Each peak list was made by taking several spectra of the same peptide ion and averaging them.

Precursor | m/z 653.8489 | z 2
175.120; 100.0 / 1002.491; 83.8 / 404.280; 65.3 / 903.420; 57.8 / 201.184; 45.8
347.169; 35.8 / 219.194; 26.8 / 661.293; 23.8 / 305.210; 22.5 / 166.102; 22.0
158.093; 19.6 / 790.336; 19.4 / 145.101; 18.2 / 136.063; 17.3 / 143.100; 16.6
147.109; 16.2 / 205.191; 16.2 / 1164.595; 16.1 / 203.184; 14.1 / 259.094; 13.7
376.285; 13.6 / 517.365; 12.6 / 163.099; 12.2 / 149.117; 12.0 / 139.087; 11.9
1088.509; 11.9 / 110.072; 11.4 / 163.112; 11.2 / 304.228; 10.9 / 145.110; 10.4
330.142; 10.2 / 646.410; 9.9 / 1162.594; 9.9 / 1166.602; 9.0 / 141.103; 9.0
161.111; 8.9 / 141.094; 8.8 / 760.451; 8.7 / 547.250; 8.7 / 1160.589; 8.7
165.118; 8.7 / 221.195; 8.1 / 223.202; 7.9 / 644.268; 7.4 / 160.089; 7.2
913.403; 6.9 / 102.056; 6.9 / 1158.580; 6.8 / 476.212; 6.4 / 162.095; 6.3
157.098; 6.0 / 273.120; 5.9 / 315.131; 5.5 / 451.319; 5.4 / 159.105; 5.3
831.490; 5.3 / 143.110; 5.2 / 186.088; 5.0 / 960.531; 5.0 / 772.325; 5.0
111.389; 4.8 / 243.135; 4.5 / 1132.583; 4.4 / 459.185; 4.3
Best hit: [iTRAQ8plex]-VLENAEGDR (confidence 99%)
Mods: an iTRAQ 8-plex tag on the N-terminus | Chemical formula: C47[13C]7H91N16[15N]O20 | Calculated monoisotopic mass: 1305.6831 Da | Share of listed intensity explained: 47% | Bonds covered: 7 of 8 | From protein: Chaperone protein DnaK (dnaK, P0A6Y8) | Position in protein: 26-34 | Residues the ladder does not order: G7-D8
Peak annotations: 175.120 = y1, 347.169 = y3, 476.212 = y4, 547.250 = y5, 661.293 = y6, 790.336 = y7, 903.420 = y8, 404.280 = b1, 517.365 = b2, 646.410 = b3, 760.451 = b4, 831.490 = b5, 960.531 = b6, 1132.583 = b8, 158.093 = y1-NH3, 273.120 = y2-NH3, 330.142 = y3-NH3, 459.185 = y4-NH3, 644.268 = y6-NH3, 772.325 = y7-H2O, 376.285 = a1, 186.088 = int(NA), 243.135 = int(LE), 315.131 = int(ENA), 102.056 = immonium E, 305.210 = tag ion

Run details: Sample species: Escherichia coli. Fragmentation = HCD.